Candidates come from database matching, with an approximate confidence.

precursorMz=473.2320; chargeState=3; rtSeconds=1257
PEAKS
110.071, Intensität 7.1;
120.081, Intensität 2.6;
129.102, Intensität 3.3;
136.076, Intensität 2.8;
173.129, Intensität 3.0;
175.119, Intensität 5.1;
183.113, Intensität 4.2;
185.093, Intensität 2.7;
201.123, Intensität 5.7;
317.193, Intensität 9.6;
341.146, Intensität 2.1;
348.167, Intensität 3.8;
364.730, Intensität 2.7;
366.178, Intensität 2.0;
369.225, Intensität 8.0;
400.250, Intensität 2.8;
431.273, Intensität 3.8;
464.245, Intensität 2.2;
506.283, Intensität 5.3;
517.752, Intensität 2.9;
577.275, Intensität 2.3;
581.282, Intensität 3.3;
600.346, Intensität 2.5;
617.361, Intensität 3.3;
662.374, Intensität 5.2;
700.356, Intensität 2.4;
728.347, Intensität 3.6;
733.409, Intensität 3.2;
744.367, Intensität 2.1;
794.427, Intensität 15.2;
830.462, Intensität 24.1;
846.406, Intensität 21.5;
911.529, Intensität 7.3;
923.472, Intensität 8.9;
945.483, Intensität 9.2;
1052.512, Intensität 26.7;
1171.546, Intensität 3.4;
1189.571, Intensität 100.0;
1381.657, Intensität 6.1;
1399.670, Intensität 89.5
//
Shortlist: {"EVHEESRQFTR": "99%"}
Precursor error: -0.3 ppm
Intensity explained: 43%
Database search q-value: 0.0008
Source protein: Phosphatase and actin regulator 2 (PHACTR2, O75167)
Position in protein: 620-630
Precursor neutral mass: 1416.674 Da
Order not fixed by the main ion series: E1-V2, S6-T10
Peak labels: imm H 110.071 | imm F 120.081 | y1 175.119 | a2 201.123 | b3-H2O 348.167 | b3 366.178 | y8-H2O 2+ 517.752 | y6 794.427 | y7 923.472 | y8 1052.512 | y9 1189.571
Likely also present: DPAGVHPPR [z=2] - b4 341.146 | y3 369.225 | y4 506.283 | b6 577.275 | y6 662.374 | y7 733.409 | y8 830.462

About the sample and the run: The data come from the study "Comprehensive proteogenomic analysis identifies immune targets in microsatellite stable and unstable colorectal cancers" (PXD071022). This one is from Homo sapiens. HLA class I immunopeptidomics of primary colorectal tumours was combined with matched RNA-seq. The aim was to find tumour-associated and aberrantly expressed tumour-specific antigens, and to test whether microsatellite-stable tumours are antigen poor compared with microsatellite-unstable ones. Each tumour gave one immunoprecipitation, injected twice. The sample: material: primary tumor tissue (colon); clinical group: colorectal adenocarcinoma; extract: HLA class I peptides (W6/32 immunoprecipitation). The peptides under study were measured in the absence of a protease digestion step. Spectra from Orbitrap Ascend.